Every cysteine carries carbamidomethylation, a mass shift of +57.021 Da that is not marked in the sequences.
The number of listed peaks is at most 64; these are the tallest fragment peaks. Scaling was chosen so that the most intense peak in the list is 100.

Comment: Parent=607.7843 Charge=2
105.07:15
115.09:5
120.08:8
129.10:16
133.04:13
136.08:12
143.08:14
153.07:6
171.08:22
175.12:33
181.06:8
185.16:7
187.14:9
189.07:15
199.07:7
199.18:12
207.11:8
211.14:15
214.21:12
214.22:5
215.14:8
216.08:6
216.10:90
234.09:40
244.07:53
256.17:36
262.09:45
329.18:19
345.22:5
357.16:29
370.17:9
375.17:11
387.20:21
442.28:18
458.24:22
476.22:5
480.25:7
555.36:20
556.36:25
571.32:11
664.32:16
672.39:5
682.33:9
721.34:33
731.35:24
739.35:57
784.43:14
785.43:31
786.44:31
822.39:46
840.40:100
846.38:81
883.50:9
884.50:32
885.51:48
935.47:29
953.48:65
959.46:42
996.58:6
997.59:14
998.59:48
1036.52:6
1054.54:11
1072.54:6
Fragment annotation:
| m/z | ion |
|---|---|
| 120.08 | immonium F |
| 133.04 | a_1 |
| 175.12 | y_1 |
| 187.14 | TI-CO internal |
| 215.14 | TI internal |
| 234.09 | a_2 |
| 244.07 | b_2-H2O |
| 262.09 | b_2 |
| 357.16 | b_3-H2O |
| 375.17 | b_3 |
| 476.22 | b_4 |
| 480.25 | y_4 |
| 664.32 | y_5-H2O |
| 682.33 | y_5 |
| 721.34 | y_6-H2O |
| 739.35 | y_6 |
| 822.39 | y_7-H2O |
| 840.40 | y_7 |
| 935.47 | y_8-H2O |
| 953.48 | y_8 |
| 1036.52 | y_9-H2O |
| 1054.54 | y_9 |
Sequences that fit:
* CTITGW[Oxidation]GFTR [high, 90%]
PTMs: oxidation on W6
Formula: C53H79N15O16S
Error: -0.8 ppm
Matched intensity: 43%
Bonds covered: 7 of 9
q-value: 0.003
Source protein: Transmembrane protease serine 9 (TMPRSS9, A0A2B4SA38)
Taxon: Stylophora pistillata

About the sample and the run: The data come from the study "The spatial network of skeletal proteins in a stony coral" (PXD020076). Origin (species): Stylophora pistillata. Recorded for this sample: material: skeleton (cleaned skeletal powder); treatment: BS3 cross-linking; extract: EDTA-soluble skeletal organic matrix. Protein digestion was performed with trypsin. Note that the instrument was Q Exactive HF.